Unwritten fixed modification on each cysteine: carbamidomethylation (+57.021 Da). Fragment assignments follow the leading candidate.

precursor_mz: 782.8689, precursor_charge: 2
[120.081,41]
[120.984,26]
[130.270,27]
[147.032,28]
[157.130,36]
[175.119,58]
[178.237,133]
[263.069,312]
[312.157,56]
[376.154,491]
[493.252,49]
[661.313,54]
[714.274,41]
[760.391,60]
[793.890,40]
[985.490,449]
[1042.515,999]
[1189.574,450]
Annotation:
175.119,y1 +R
661.313,y5
760.391,y6 +V
985.490,y8 +PQ
493.252,y8(2+)
1042.515,y9 +G
1189.574,y10 +F
263.069,b2 +M(ox)D
376.154,b3 +L
312.157,b3-64
120.081,immonium F
Suggested sequence: M(ox)DLFGPQVEDIER
Chance of being right: 99%
Competing matches: none close
Mods: oxidation on M1 | Theoretical neutral mass: 1563.7239 Da | Share of listed intensity explained: 90% | Cleavages seen: 7 of 12 | Protein match: Structural maintenance of chromosomes protein (LOC113502179, A0A7E5WFC3) | Residues: 758-770 | Protein's organism: Trichoplusia ni | Precursor neutral mass: 1563.723 Da

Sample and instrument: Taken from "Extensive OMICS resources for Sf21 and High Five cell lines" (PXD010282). The study covers Spodoptera frugiperda and Trichoplusia ni. Sample details: strain: High Five; material: cells; extract: tryptic peptides, high pH reversed-phase prefractionated; method: MaxQuant Andromeda peak list, HCD FTMS. Digestion protease: trypsin. Charge deconvolution was applied to those fragments whose charge was readable.